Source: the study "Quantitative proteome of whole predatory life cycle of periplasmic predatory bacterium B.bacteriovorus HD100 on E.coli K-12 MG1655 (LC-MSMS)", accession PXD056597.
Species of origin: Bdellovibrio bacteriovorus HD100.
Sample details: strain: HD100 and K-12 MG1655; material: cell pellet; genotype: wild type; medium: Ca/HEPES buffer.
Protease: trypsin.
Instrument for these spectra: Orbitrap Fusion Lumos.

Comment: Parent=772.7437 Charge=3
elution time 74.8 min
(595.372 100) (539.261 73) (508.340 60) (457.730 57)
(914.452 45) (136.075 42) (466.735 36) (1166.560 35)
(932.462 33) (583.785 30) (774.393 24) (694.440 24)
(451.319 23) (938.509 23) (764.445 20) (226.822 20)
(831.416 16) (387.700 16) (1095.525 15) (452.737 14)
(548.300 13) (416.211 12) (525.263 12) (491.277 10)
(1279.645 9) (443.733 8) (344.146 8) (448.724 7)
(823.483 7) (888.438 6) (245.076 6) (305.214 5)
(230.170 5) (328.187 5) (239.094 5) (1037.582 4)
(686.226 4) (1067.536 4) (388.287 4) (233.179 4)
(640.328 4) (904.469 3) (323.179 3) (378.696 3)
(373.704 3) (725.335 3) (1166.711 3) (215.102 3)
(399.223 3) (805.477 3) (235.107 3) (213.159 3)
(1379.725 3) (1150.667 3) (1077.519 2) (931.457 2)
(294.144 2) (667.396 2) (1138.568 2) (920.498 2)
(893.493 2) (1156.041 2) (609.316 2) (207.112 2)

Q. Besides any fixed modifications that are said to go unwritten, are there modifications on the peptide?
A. Yep: a TMTpro tag on the N-terminus and a TMTpro tag on K17.

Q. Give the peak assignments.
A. 451.32 (y1); 508.34 (y2); 595.37 (y3); 694.44 (y4); 823.48 (y5); 938.51 (y6); 1037.58 (y7); 1150.67 (y8); 609.32 (y15(3+)); 491.28 (b2); 548.30 (b3); 774.39 (b5); 831.42 (b6); 932.46 (b7); 1095.53 (b8); 1166.56 (b9); 1279.65 (b10); 805.48 (y5-H2O); 920.50 (y6-H2O); 904.47 (y15-H2O(2+)); 914.45 (b7-H2O); 1077.52 (b8-H2O); 1067.54 (a8); 1138.57 (a9); 207.11 (internal YA-CO); 213.16 (internal LV); 215.10 (internal VD); 235.11 (internal YA); 245.08 (internal DE); 328.19 (internal LVD); 344.15 (internal VDE); 399.22 (internal ALVD); 136.08 (Imm-Y); 305.21 (whole tag)

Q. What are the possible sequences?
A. (+304.21)-GEGPEGTYALVDEVSGK(+304.21) (99%)